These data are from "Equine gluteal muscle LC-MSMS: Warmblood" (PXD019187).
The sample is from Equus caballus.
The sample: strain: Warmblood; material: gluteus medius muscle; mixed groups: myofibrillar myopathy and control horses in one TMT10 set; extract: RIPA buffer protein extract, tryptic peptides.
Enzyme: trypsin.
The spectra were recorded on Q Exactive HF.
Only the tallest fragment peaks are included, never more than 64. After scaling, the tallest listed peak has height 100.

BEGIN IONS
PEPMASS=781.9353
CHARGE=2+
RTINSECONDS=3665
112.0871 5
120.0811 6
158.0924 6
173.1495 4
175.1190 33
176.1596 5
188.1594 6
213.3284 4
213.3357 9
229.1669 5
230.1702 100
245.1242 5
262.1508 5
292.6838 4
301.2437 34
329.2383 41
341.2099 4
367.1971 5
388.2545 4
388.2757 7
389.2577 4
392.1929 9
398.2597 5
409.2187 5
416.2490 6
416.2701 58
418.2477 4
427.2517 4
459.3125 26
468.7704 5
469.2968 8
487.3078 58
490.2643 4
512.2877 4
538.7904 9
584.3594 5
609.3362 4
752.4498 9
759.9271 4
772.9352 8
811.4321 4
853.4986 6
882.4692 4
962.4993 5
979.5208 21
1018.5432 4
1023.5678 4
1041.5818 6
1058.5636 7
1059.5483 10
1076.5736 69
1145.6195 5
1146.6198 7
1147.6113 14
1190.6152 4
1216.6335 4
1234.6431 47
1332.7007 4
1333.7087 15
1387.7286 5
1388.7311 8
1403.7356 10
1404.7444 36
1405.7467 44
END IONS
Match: (+229.16)-VSAPPATTSIFSR (99%)
Elemental formula: C67[13C]4H116N17[15N]O21; Calculated mass: 1561.8667 Da; Precursor error: -6.8 ppm; Bonds covered: 12 of 12; Protein match: Synaptopodin (SYNPO, A0A3Q2HD71); Residues: 403-415; Observed mass: 1561.856 Da; Stretches of unproven order: none
Explained peaks: 112.0871 (Imm-R-NH3); 120.0811 (Imm-F); 158.0924 (y_1-NH3); 175.1190 (y_1); 230.1702 (whole tag); 245.1242 (y_2-NH3); 262.1508 (y_2); 301.2437 (a_1); 329.2383 (b_1); 367.1971 (internal-PPAT); 388.2757 (a_2); 392.1929 (y_3-NH3); 398.2597 (b_2-H2O); 409.2187 (y_3); 416.2701 (b_2); 459.3125 (a_3); 469.2968 (b_3-H2O); 487.3078 (b_3); 490.2643 (y_9++); 538.7904 (y_10++); 584.3594 (b_4); 609.3362 (y_5); 752.4498 (b_6); 772.9352 (p-H2O++); 811.4321 (y_7); 853.4986 (b_7); 882.4692 (y_8); 962.4993 (y_9-NH3); 979.5208 (y_9); 1023.5678 (b_9-H2O); 1041.5818 (b_9); 1058.5636 (y_10-H2O); 1059.5483 (y_10-NH3); 1076.5736 (y_10); 1147.6113 (y_11); 1216.6335 (y_12-H2O); 1234.6431 (y_12)